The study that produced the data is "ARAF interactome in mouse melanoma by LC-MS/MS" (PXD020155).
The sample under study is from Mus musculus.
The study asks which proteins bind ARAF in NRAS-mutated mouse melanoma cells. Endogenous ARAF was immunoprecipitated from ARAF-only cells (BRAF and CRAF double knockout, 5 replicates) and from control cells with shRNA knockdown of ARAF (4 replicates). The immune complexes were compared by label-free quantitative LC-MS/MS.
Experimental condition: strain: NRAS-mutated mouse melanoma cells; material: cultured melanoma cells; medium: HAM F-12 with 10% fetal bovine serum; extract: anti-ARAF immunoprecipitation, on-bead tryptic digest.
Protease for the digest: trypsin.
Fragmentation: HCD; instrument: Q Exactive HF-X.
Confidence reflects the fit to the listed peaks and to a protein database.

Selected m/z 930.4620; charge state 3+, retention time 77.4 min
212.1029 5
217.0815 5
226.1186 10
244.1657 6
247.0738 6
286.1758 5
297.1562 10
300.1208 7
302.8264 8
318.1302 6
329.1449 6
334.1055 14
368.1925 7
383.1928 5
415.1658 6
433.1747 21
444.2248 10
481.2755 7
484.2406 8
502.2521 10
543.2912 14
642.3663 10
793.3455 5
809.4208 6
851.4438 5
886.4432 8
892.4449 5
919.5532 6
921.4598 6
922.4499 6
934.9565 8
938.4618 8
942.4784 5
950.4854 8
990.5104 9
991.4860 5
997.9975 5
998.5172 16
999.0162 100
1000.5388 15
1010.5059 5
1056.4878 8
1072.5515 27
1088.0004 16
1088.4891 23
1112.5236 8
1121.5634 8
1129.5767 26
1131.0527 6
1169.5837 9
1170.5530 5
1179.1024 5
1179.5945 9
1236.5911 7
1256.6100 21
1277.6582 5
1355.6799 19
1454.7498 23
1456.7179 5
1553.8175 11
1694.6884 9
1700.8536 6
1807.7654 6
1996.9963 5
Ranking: {"VSMDVNFPGAAFVVVSCKESQSGFRK": "high, 99%"}
Mods: none
Elemental formula: C123H193N33O37S2
Theoretical neutral mass: 2788.3677 Da
Precursor mass error: -1.2 ppm
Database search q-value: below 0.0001
Source protein: HECT domain E3 ubiquitin protein ligase 4 (Hectd4, E9Q2E4)
Residues: 3004-3029
Taxon: Mus musculus
Order not shown by the fragments: V1-D4, G9-A11, C17-K18, S20-G23, F24-K26
Peak assignments: y19++ at 999.02; y20++ at 1072.55; y21++ at 1129.58; y13+ at 1454.75; b4+ at 433.17; y11+ at 1256.61; y12+ at 1355.68; internal-SMD at 334.11; internal-PGAAFV at 543.29; y14+ at 1553.82; internal-PGA at 226.12; internal-PGAA at 297.16; internal-PGAAF at 444.22; y10+ at 1169.58; y22++ 13C at 1179.59; y19-NH3++ at 990.51; y18++ at 950.49; y8+ at 938.46; b12+ at 1236.59; y15+ at 1700.85; internal-MD at 247.07; y8-NH3+ at 921.46; internal-DVN at 329.14; y7+ at 809.42; b4-H2O+ at 415.17; internal-ES at 217.08; internal-VVS at 286.18; b7+ at 793.35; b23++ at 1170.55; y19+ at 1997.00; y22++ at 1179.10